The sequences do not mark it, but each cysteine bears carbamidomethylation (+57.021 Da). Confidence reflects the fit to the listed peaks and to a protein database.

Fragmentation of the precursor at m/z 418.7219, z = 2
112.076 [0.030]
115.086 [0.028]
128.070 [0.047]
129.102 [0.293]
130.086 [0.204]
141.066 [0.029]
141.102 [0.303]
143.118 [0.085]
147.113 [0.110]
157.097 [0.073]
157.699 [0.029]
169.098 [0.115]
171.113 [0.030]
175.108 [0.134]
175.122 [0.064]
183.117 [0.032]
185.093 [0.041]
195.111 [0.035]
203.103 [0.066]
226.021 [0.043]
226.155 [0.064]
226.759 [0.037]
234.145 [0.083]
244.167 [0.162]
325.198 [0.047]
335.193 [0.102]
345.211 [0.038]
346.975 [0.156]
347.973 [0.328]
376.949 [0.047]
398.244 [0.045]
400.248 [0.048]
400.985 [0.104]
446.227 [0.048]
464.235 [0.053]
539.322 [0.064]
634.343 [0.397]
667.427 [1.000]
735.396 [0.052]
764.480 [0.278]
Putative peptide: TTGIETSK
Estimated confidence: very strong
Modified residues: none | Monoisotopic mass: 835.4287 Da | Error: +0.6 ppm | Share of listed intensity explained: 32% | Backbone bonds with an ion: 6 of 7 | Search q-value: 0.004
Peaks accounted for:
* 634.34 = y6
* 129.10 = y1-H2O
* 130.09 = y1-NH3
* 175.11 = a2
* 147.11 = y1
* 335.19 = y3
* 234.15 = y2
* 203.10 = b2
* 464.24 = y4
* 735.40 = y7
* 446.23 = y4-H2O
* 185.09 = b2-H2O

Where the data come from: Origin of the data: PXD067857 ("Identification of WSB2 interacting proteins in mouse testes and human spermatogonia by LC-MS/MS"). The study covers Homo sapiens and Mus musculus. Experimental condition: material: spermatogonia cell line lysate; treatment: control IgG pull-down. Proteolysis: trypsin. Spectrometer: Orbitrap Fusion Lumos. Charge deconvolution was applied to those fragments whose charge was readable.